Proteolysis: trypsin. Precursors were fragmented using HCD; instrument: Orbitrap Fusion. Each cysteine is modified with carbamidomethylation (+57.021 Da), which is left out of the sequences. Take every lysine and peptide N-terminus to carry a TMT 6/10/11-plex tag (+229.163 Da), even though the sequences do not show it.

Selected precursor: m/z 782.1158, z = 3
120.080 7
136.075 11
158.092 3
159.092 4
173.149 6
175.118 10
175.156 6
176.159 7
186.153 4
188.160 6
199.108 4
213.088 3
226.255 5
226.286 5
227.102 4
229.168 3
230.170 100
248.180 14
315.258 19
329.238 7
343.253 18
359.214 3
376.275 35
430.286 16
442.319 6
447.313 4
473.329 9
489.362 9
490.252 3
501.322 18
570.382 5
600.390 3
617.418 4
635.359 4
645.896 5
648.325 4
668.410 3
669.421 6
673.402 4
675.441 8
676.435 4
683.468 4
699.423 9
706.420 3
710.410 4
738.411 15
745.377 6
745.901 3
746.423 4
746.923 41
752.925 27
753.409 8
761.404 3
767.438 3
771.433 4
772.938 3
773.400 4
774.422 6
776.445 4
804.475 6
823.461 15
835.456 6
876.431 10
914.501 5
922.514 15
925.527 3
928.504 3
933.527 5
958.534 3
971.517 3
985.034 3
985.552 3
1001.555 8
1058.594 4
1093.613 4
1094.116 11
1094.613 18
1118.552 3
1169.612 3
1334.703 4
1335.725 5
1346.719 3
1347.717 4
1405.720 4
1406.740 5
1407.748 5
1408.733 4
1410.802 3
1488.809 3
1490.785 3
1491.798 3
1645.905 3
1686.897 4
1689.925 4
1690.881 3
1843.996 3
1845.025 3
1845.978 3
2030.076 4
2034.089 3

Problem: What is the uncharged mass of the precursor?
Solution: 2343.326 Da. Working: subtract the proton mass 1.00728 from the m/z, then multiply by 3.

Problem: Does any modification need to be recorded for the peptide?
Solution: The answer is no.

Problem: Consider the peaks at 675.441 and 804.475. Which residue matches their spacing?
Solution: The difference is 129.034, which corresponds to glutamate (E), residue mass 129.043.

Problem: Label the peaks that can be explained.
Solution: y1 +K (376.275) | y2 +I (489.362) | y3 +W (675.441) | y4 +E (804.475) | y5 +E (933.527) | y6²⁺ +K (645.896) | y7²⁺ +E (710.410) | y9 +PE (1645.905) | y9²⁺ (823.461) | y11 +PT (1843.996) | y11²⁺ (922.514) | y13²⁺ +SA (1001.555) | b1 +I (343.253) | b2 +S (430.286) | b3 +A (501.322) | b5 +PT (699.423) | b7 +PE (925.527) | b9²⁺ +EK (706.420) | b11²⁺ +EE (835.456) | b12²⁺ +W (928.504) | b13²⁺ +I (985.034) | a1 (315.258) | a3 (473.329) | prec-NH3³⁺ (776.445) | W immonium (159.092) | tag ion (230.170)

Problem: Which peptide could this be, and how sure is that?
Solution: ISAPTPEEKEEWIK, probability 99%

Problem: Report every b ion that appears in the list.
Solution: b1, b2, b3, b5, b7, b9, b11, b12 and b13.

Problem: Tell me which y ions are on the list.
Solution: y1, y2, y3, y4, y5, y6, y7, y9, y11 and y13.

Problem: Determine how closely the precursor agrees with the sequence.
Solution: The calculated m/z is 782.1171, so the error is -1.7 ppm.